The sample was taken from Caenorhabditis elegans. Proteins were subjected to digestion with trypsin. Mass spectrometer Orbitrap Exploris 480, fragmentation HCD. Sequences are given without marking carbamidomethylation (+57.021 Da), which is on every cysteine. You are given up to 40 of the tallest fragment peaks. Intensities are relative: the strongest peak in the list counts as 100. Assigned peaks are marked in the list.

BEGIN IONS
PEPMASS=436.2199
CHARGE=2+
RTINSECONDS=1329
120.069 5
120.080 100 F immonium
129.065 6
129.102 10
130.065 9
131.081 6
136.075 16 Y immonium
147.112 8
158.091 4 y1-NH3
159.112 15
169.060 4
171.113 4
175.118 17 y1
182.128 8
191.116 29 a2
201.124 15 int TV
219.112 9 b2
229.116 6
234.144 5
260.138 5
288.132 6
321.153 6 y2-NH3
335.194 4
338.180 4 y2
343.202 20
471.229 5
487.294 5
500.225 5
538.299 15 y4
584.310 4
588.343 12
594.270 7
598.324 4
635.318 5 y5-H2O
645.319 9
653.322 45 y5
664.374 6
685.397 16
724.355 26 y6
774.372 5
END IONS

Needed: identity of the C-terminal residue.
R, arginine.

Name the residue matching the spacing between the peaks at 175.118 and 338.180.
Observed difference: 163.062. Matching residue: tyrosine (Y). Residue mass: 163.063.

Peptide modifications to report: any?
None to report.

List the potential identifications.
FADTVYR, 98%

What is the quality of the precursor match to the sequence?
The theoretical value, m/z 436.2191, yields a relative error of +1.9 ppm.

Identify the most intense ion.
The peak at m/z 120.080 is assigned to F immonium, which represents the immonium ion of phenylalanine.

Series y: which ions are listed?
y1, y2, y4, y5 and y6.